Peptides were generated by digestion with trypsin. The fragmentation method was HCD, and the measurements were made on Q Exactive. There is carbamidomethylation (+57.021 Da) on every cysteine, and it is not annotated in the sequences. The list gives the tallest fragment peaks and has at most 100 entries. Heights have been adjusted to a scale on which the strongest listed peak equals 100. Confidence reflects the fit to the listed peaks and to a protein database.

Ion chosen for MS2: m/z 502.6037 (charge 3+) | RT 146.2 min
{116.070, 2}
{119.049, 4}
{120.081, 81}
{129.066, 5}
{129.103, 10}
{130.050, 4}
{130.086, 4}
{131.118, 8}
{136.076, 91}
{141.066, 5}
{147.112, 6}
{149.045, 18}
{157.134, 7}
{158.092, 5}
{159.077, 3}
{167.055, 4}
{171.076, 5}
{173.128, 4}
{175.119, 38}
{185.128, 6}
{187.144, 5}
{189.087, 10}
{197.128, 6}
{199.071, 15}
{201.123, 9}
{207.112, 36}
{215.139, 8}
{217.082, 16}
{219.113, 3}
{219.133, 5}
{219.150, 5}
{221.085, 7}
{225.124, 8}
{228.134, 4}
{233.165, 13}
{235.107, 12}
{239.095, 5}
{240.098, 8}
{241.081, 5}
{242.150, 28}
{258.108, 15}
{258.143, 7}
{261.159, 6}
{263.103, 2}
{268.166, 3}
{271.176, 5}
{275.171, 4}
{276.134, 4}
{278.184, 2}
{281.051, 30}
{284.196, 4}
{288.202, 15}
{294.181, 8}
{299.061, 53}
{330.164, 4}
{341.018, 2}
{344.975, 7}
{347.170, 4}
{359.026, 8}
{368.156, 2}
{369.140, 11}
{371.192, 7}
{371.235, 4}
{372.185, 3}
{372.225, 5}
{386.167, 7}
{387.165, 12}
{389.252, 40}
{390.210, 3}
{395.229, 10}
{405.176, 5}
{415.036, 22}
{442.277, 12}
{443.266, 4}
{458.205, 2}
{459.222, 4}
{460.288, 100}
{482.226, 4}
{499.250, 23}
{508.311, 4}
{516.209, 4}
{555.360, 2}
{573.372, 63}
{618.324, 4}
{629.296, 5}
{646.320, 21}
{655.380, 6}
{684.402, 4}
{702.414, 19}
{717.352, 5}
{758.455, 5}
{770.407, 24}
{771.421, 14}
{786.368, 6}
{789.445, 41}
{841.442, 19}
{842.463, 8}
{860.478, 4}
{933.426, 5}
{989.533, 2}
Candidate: LQEQFASELATLR
Match confidence: 99%
Formula: C66H108N18O22
Calculated monoisotopic mass: 1504.7886 Da
Error: +0.5 ppm
Matched intensity: 57%
Bonds covered: 11 of 12
Measured neutral mass: 1504.789 Da
Identified fragments: y1 = 175.119, y2 = 288.202, y3 = 389.252, y4 = 460.288, y5 = 573.372, y6 = 702.414, y7 = 789.445, y7++ = 395.229, y8 = 860.478, b2 = 242.150, b3 = 371.192, b4 = 499.250, b5 = 646.320, b6 = 717.352, b8 = 933.426, y1-NH3 = 158.092, y2-NH3 = 271.176, y3-H2O = 371.235, y3-NH3 = 372.225, y4-H2O = 442.277, y4-NH3 = 443.266, y5-H2O = 555.360, y5-H2O++ = 278.184, y6-H2O = 684.402, y9-H2O = 989.533, b2-NH3 = 225.124, b4-NH3 = 482.226, b5-NH3 = 629.296, a5 = 618.324, int AS-H2O = 141.066, int LA-CO = 157.134, int AS = 159.077, int LA = 185.128, int TL-CO = 187.144, int SE-CO = 189.087, int TL-H2O = 197.128, int SE-H2O = 199.071, int TL = 215.139, int SE = 217.082, int FA = 219.113, int QE-H2O = 240.098, int QE = 258.108, int QF = 276.134, int SEL = 330.164, int QFA = 347.170, int QEQ-H2O = 368.156, int QEQ = 386.167, int EQF-H2O = 387.165, int EQF = 405.176, Imm-F = 120.081